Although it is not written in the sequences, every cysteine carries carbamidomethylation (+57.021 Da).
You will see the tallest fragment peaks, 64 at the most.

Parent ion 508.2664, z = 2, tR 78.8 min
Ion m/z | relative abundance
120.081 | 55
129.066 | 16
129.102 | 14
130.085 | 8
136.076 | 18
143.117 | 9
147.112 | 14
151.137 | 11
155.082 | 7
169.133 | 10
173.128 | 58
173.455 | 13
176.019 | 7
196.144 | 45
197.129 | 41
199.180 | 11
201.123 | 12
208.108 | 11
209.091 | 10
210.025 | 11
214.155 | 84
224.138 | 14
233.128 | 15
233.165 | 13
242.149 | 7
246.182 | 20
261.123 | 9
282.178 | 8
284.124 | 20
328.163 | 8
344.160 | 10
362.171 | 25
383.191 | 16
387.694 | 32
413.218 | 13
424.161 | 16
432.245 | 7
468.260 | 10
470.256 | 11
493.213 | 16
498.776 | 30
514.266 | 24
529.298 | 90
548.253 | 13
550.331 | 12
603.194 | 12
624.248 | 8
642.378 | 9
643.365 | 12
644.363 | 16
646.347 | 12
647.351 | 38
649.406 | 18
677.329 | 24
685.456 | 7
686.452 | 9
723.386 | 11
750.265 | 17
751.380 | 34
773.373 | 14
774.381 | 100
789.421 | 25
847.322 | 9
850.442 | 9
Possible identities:
- QIPYTMMK[+4.0251]	high
Precursor error: +0.2 ppm
Bonds covered: 6 of 7
From protein: Solute carrier family 25 member 3 (SLC25A3, Q00325)
Measured neutral mass: 1014.518 Da
Labelled peaks:
m/z 774.381: y6
m/z 214.155: a2
m/z 387.694: y6++
m/z 362.171: int. PYT
m/z 677.329: y5
m/z 514.266: y4
m/z 136.076: immonium Y
m/z 493.213: int. PYTM
m/z 224.138: b2-H2O
m/z 413.218: y3
m/z 151.137: y1
m/z 344.160: int. PYT-H2O
m/z 624.248: int. PYTMM
m/z 282.178: y2
m/z 242.149: b2

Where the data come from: Species: Homo sapiens. Protein cleavage by trypsin. Spectra from Orbitrap Fusion, fragmentation method HCD.